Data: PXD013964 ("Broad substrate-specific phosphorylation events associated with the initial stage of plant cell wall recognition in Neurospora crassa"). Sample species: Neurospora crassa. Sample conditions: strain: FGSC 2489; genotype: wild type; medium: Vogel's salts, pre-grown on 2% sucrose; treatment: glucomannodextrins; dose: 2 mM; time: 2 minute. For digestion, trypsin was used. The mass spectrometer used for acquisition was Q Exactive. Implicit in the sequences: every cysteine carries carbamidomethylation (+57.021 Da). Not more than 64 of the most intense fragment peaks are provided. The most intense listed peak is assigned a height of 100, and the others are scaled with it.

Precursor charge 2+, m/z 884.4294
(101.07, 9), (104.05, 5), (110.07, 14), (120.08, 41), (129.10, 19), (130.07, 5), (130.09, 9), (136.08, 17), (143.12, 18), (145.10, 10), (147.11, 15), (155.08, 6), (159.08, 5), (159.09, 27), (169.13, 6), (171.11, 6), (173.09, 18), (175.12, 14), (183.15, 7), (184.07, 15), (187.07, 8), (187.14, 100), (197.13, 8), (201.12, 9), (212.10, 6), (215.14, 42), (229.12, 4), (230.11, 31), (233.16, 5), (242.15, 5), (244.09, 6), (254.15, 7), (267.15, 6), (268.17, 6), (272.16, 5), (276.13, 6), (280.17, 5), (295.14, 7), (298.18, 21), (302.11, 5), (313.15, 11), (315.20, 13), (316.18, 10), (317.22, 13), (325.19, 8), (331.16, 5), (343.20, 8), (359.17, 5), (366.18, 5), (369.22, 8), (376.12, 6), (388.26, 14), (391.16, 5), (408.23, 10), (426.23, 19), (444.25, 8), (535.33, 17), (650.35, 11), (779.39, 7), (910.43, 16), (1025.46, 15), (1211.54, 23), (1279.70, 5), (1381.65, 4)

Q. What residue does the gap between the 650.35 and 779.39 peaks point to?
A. The residue mass of glutamate (E) is 129.04, which matches the gap of 129.04.

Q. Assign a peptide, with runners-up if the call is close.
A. TITAGIWDMEDFAGIK (99%)

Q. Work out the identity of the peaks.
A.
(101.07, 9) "unassigned", (104.05, 5) "imm. M", (110.07, 14) "unassigned", (120.08, 41) "imm. F", (129.10, 19) "y1-H2O", (130.07, 5) "unassigned", (130.09, 9) "y1-NH3", (136.08, 17) "unassigned", (143.12, 18) "int(GI-CO)", (145.10, 10) "int(TA-CO)", (147.11, 15) "y1", (155.08, 6) "int(TA-H2O)", (159.08, 5) "unassigned", (159.09, 27) "imm. W", (169.13, 6) "unassigned", (171.11, 6) "int(GI)", (173.09, 18) "int(TA)", (175.12, 14) "unassigned", (183.15, 7) "unassigned", (184.07, 15) "unassigned", (187.07, 8) "unassigned", (187.14, 100) "a2", (197.13, 8) "b2-H2O", (201.12, 9) "unassigned", (212.10, 6) "int(TAG-H2O)", (215.14, 42) "b2", (229.12, 4) "unassigned", (230.11, 31) "int(TAG)", (233.16, 5) "unassigned", (242.15, 5) "int(AGI)", (244.09, 6) "unassigned", (254.15, 7) "unassigned", (267.15, 6) "unassigned", (268.17, 6) "unassigned", (272.16, 5) "unassigned", (276.13, 6) "int(FAG)", (280.17, 5) "unassigned", (295.14, 7) "unassigned", (298.18, 21) "b3-H2O", (302.11, 5) "int(WD)", (313.15, 11) "unassigned", (315.20, 13) "unassigned", (316.18, 10) "b3", (317.22, 13) "y3", (325.19, 8) "unassigned", (331.16, 5) "unassigned", (343.20, 8) "int(ITAG)", (359.17, 5) "unassigned", (366.18, 5) "unassigned", (369.22, 8) "b4-H2O", (376.12, 6) "int(DME)", (388.26, 14) "y4", (391.16, 5) "unassigned", (408.23, 10) "unassigned", (426.23, 19) "b5-H2O", (444.25, 8) "b5", (535.33, 17) "y5", (650.35, 11) "y6", (779.39, 7) "y7", (910.43, 16) "y8", (1025.46, 15) "y9", (1211.54, 23) "y10", (1279.70, 5) "unassigned", (1381.65, 4) "y12"

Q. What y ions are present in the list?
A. y1, y3, y4, y5, y6, y7, y8, y9, y10 and y12.

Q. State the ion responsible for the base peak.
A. The peak at m/z 187.14 belongs to a2, i.e. the first 2 residues (TI), charge 1+, minus CO.

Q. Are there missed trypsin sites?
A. None.

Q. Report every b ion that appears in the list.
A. b2, b3 and b5.